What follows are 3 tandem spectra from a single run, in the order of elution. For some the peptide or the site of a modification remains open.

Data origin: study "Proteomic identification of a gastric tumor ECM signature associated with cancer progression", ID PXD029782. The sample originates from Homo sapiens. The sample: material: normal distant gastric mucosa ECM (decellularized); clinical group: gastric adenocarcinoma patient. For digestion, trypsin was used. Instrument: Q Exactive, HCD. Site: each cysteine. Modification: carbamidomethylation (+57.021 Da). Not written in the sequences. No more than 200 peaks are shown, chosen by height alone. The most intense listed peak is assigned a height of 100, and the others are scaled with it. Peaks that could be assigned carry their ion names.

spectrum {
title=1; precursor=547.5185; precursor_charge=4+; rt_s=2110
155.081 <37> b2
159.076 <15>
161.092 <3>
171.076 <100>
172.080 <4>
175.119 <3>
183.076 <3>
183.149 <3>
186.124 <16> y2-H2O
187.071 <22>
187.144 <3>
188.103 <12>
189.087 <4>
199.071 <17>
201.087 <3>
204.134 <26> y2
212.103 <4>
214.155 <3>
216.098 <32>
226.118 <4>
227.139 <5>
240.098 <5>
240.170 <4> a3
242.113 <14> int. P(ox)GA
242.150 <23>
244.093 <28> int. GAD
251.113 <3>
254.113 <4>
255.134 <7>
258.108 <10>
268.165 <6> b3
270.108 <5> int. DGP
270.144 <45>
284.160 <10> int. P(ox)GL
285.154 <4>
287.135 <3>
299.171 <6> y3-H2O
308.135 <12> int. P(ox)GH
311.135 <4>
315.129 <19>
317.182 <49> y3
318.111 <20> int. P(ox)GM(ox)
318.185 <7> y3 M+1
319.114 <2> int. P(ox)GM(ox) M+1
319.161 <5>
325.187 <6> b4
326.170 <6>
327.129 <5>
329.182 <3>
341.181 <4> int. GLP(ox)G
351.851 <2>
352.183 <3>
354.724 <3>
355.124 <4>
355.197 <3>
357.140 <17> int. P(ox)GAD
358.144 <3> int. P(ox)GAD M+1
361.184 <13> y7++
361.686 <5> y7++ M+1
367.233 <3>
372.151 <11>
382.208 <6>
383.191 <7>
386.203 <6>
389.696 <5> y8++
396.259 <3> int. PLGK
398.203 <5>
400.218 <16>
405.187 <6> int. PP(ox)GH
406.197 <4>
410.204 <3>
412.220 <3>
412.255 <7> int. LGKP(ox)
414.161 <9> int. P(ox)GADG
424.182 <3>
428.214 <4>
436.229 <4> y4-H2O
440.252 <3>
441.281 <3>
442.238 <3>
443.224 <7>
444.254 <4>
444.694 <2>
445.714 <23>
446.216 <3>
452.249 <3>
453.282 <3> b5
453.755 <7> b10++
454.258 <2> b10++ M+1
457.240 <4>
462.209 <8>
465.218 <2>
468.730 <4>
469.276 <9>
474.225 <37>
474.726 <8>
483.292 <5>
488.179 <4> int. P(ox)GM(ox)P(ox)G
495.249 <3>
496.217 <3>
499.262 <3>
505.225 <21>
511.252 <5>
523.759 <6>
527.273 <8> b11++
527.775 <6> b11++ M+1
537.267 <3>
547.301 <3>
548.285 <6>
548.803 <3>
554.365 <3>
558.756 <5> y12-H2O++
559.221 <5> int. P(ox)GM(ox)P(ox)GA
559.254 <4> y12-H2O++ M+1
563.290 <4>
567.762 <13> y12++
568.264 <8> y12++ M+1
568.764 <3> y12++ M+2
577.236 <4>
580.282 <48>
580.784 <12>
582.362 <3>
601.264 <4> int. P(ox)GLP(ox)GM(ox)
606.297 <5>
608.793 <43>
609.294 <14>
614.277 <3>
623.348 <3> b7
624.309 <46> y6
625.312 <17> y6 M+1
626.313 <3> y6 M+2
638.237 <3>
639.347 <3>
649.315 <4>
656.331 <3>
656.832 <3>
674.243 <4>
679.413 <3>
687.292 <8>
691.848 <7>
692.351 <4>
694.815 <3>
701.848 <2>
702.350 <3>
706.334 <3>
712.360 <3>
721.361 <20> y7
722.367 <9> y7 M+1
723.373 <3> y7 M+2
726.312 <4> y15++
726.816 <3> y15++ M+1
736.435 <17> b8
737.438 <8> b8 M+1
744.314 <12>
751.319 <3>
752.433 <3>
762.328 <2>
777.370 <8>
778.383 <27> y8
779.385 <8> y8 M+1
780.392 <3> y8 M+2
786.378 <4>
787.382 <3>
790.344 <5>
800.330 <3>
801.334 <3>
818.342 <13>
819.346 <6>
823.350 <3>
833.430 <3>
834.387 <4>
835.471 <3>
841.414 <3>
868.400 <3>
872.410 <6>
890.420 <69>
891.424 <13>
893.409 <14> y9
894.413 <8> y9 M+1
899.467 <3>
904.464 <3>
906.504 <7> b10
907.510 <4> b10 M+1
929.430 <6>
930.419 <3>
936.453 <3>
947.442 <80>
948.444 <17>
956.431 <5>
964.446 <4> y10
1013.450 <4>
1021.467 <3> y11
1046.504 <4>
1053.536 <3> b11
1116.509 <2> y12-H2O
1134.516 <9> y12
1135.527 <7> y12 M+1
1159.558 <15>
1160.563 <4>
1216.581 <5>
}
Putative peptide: GPLGKP(ox)GLP(ox)GM(ox)P(ox)GADGPP(ox)GHP(ox)GK - toss-up; GP(ox)LGKPGLP(ox)GM(ox)P(ox)GADGPP(ox)GHP(ox)GK - long shot
The doubt is over which residue is modified.

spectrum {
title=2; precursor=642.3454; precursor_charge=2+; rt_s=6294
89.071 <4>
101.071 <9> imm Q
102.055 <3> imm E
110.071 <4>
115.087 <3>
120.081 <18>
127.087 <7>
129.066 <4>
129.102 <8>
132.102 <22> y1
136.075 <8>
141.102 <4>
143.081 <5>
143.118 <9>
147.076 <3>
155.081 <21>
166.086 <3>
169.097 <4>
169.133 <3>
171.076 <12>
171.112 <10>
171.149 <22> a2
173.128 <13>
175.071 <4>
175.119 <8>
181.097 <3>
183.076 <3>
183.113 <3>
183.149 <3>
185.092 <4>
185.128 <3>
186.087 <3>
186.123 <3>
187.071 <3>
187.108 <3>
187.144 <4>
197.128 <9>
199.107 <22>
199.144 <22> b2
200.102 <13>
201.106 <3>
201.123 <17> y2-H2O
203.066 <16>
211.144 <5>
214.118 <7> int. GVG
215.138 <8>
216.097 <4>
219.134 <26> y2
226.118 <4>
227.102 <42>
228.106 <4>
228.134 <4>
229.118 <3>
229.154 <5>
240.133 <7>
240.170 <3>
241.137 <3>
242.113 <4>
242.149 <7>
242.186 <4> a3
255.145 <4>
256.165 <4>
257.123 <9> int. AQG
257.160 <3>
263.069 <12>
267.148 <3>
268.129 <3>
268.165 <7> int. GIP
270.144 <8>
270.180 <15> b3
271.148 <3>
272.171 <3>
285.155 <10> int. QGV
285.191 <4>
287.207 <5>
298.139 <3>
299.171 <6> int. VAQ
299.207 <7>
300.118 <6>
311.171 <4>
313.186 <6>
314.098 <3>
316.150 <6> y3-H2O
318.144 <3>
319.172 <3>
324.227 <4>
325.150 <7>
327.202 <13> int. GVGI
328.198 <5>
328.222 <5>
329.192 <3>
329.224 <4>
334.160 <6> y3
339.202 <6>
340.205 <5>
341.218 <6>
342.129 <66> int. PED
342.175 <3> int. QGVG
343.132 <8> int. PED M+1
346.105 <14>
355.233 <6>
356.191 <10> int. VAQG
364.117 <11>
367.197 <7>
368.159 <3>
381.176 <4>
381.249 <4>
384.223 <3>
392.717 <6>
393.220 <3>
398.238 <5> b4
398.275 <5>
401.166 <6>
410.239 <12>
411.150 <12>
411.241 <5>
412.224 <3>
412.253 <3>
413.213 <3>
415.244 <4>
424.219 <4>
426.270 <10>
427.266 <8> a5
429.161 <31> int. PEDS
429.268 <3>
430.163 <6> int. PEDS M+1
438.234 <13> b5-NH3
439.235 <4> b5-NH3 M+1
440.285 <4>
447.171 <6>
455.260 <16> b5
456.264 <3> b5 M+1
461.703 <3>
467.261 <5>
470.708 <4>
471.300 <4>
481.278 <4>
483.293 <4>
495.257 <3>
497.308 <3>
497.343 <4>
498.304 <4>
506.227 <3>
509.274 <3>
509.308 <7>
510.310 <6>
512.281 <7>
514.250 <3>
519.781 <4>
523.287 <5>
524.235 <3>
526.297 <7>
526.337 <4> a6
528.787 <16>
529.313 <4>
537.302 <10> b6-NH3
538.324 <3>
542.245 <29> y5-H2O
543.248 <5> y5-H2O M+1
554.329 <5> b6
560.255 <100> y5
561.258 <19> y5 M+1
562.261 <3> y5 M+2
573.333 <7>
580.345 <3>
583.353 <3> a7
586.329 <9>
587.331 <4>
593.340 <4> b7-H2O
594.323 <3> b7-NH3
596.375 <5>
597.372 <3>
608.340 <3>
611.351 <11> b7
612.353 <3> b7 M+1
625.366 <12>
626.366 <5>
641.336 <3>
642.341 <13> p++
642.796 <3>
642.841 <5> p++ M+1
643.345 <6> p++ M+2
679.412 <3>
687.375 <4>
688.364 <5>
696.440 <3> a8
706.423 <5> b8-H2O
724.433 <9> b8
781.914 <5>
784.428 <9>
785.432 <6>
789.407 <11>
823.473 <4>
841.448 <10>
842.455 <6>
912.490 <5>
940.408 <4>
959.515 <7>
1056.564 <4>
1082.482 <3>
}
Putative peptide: VVAQGVGIPEDSI - near certain
Explained intensity: 41% | Bond coverage: 10 of 12 | Source protein: Protein AMBP (AMBP, P02760) | Location: 167-179

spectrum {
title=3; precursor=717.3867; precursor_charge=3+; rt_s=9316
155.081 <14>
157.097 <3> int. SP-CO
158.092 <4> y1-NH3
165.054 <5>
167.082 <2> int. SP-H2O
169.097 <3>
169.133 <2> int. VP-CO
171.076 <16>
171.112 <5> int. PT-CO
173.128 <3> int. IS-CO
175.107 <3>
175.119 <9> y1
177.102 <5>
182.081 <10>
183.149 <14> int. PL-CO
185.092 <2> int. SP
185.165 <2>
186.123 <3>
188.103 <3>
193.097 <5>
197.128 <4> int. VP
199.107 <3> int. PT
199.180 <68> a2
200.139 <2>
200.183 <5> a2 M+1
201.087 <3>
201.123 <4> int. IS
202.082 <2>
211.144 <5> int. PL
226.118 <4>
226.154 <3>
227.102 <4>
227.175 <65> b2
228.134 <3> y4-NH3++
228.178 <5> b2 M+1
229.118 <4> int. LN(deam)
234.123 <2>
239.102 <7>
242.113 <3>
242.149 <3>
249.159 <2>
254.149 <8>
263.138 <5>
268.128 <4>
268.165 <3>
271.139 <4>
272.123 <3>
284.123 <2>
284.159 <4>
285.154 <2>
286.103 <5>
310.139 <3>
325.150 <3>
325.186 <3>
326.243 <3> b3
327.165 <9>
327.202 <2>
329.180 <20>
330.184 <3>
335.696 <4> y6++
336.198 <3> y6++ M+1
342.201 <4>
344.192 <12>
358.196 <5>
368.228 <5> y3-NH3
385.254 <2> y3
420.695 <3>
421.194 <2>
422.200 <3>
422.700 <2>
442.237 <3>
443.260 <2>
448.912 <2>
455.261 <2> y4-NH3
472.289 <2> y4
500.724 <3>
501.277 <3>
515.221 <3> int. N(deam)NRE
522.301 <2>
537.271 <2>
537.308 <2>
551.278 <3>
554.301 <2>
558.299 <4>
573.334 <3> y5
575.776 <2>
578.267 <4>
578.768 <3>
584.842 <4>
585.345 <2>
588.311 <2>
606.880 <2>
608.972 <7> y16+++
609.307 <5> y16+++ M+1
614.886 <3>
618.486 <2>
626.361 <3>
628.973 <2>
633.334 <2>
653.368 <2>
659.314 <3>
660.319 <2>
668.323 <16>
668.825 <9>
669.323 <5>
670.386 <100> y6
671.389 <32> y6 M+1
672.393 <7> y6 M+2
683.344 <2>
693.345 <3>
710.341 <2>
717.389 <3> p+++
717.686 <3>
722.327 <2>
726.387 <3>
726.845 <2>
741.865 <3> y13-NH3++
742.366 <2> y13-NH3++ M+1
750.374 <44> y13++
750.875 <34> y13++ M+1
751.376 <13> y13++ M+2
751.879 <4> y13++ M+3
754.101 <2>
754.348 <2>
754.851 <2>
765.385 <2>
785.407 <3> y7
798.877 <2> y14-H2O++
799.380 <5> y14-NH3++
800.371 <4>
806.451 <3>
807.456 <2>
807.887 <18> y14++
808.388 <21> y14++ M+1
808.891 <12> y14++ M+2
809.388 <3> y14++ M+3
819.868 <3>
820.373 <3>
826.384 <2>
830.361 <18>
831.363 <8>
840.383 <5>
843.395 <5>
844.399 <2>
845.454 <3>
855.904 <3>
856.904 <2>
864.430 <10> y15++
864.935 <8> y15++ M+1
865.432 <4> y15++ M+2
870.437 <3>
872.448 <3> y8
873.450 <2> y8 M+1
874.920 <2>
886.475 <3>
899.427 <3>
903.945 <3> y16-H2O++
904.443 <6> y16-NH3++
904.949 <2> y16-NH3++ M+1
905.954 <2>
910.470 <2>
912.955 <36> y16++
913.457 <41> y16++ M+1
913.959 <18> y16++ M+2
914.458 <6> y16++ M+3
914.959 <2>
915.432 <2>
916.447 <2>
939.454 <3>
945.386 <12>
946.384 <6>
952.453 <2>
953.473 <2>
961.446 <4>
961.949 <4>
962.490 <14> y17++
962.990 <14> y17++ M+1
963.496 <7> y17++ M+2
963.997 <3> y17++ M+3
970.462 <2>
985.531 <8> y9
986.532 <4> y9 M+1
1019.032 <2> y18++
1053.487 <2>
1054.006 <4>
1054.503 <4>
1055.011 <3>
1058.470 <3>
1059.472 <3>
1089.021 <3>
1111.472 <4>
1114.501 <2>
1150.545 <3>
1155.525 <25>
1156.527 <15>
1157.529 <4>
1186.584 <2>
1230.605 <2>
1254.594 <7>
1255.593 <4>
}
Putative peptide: IIVPLN(deam)NREN(deam)ISDPTSPLR - likely; IIVPLN(deam)N(deam)RENISDPTSPLR - long shot
The doubt is over which residue is modified.
Source protein: Immunoglobulin J chain (JCHAIN, P01591) | Location: 62-80